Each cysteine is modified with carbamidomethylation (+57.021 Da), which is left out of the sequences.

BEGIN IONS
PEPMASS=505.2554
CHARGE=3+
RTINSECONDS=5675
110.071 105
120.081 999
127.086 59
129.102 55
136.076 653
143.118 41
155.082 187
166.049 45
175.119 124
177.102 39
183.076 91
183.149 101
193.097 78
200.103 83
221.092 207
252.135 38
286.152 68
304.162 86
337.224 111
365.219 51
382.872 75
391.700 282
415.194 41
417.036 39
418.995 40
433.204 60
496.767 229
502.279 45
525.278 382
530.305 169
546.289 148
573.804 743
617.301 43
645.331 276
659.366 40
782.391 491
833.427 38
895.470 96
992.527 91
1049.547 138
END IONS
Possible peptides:
- YGFPGPIHDLQNR (99%)
Modified residues: none
Molecular formula: C69H100N20O19
Monoisotopic mass: 1512.7474 Da
Precursor error: -2.0 ppm
Share of listed intensity explained: 83%
Bonds covered: 9 of 12
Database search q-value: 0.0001
Protein match: Mitochondrial nuclease (NUC1, P08466)
Species: Saccharomyces cerevisiae
Observed mass: 1512.744 Da
Peak labels:
ion	m/z
y1 +R	175.119
y4 +LQN	530.305
y5 +D	645.331
y6 +H	782.391
y6^2+	391.700
y7 +I	895.470
y8 +P	992.527
y8^2+	496.767
y9 +G	1049.547
y9^2+	525.278
y10^2+ +P	573.804
y10^3+	382.872
b2 +YG	221.092
a2	193.097
internal PG-28	127.086
internal PG	155.082
internal PGP	252.135
internal PGPI	365.219
internal PGPIH	502.279
internal PGPIHD	617.301
immonium H	110.071
immonium F	120.081
immonium Y	136.076

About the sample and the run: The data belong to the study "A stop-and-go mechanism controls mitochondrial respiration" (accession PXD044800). The sample was obtained from Saccharomyces cerevisiae. Recorded for this sample: material: mitochondria. Digestion enzyme: trypsin. Source instrument: Orbitrap Exploris 480.